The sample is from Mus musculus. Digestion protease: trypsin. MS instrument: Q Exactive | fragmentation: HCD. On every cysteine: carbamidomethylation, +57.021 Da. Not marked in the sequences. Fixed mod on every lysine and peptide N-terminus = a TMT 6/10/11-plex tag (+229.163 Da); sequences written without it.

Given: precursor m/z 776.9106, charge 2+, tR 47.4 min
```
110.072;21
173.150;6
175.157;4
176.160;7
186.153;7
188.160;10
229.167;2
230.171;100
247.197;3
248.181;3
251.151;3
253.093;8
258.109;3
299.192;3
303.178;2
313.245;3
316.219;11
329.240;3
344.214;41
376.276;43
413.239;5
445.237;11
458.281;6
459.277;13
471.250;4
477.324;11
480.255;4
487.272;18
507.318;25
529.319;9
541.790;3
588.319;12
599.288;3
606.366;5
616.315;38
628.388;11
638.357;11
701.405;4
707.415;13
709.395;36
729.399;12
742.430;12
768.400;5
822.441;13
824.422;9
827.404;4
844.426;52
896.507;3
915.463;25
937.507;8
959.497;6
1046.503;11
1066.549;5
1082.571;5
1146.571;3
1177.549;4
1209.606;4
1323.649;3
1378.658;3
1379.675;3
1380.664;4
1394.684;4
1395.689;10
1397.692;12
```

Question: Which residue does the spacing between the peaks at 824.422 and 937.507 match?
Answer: The gap is 113.085, which matches leucine or isoleucine (L/I), residue mass 113.084.

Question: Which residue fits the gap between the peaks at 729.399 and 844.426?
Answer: The residue mass of aspartate (D) is 115.027, which matches the gap of 115.027.

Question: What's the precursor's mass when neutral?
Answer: Taking the proton mass 1.00728 off the m/z and then multiplying by 2 gives 1551.807 Da.

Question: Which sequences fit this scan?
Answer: NE[+14.0157]ELDAMMK (90%)

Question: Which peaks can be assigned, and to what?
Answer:
230.171	whole tag
316.219	a1
344.214	b1
376.276	y1
459.277	a2
487.272	b2
507.318	y2
588.319	a3
599.288	b3-NH3
616.315	b3
638.357	y3
701.405	a4
709.395	y4
729.399	b4
768.400	prec-NH3(2+)
824.422	y5
827.404	b5-NH3
844.426	b5
915.463	b6
937.507	y6
1046.503	b7
1066.549	y7
1177.549	b8
1209.606	y8

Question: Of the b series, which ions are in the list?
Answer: b1, b2, b3, b4, b5, b6, b7 and b8.

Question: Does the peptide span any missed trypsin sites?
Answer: None present.